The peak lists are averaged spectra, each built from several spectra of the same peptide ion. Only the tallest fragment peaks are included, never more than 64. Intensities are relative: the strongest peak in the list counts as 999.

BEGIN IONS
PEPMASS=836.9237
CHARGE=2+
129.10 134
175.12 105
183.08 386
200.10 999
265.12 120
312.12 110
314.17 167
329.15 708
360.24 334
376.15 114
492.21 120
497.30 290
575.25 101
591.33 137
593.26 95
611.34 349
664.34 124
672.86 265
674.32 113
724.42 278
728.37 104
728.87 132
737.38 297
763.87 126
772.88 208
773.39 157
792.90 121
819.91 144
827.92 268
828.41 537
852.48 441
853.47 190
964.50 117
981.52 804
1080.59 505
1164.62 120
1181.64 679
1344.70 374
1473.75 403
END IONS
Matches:
1) AQEYTVEQLNHGRK (0.99)
Mods: none; Molecular formula: C71H113N23O24; Bond coverage: 11 of 13; From protein: Protein translocase subunit SecF (secF, P0AG93); Order not shown by the fragments: A1-Q2, G12-R13
Annotated peaks: y1-H2O+ (129.10); b2-NH3+ (183.08); b2+ (200.10); internal YT (265.12); b3-NH3+ (312.12); b3+ (329.15); y3+ (360.24); b4+ (492.21); y4+ (497.30); b5-H2O+ (575.25); y10++ (591.33); b5+ (593.26); y5+ (611.34); y11-NH3++ (664.34); y11++ (672.86); b6-H2O+ (674.32); y6+ (724.42); y12-H2O++ (728.37); y12-NH3++ (728.87); y12++ (737.38); b13++ (763.87); y13-NH3++ (792.90); p-H2O++ (827.92); p-NH3++ (828.41); y7+ (852.48); y8-NH3+ (964.50); y8+ (981.52); y9+ (1080.59); y10-NH3+ (1164.62); y10+ (1181.64); y11+ (1344.70); y12+ (1473.75)

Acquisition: Sampled organism(s): Escherichia coli. For these spectra the fragmentation method was HCD.